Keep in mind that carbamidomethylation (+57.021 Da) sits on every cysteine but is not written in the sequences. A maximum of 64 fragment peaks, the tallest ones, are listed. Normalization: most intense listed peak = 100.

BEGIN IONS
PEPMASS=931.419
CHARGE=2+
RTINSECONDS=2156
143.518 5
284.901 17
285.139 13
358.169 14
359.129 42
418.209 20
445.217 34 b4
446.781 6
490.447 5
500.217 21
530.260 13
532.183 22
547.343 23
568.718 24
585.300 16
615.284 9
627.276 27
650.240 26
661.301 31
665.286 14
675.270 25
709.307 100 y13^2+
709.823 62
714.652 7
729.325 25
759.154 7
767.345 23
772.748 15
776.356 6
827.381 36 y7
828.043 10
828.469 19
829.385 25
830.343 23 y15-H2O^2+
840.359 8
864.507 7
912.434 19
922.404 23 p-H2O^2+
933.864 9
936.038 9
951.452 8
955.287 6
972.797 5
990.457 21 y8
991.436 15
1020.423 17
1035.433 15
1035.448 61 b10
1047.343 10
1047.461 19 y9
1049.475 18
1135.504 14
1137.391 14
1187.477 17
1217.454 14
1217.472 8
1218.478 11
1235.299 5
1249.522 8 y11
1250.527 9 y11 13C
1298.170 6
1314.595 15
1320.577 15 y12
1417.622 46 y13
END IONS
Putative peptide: LAEMPADSGYPAY(ph)LGAR
Estimated confidence: very likely, 90%
Modified residues: phosphorylation on Y13
Molecular formula: C79H121N20O28PS
Intensity explained: 32%
Cleavages seen: 6 of 16
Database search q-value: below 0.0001
Protein match: V-type proton ATPase catalytic subunit A (ATP6V1A, P38606)
Organism: Homo sapiens

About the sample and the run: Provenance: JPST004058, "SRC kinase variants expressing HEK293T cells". Sample organism: Homo sapiens. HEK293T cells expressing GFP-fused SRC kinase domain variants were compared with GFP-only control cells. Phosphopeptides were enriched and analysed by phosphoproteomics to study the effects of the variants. The sample: strain: HEK293T; material: cell lysate; extract: TiO2 phosphopeptide enrichment. Protease: trypsin.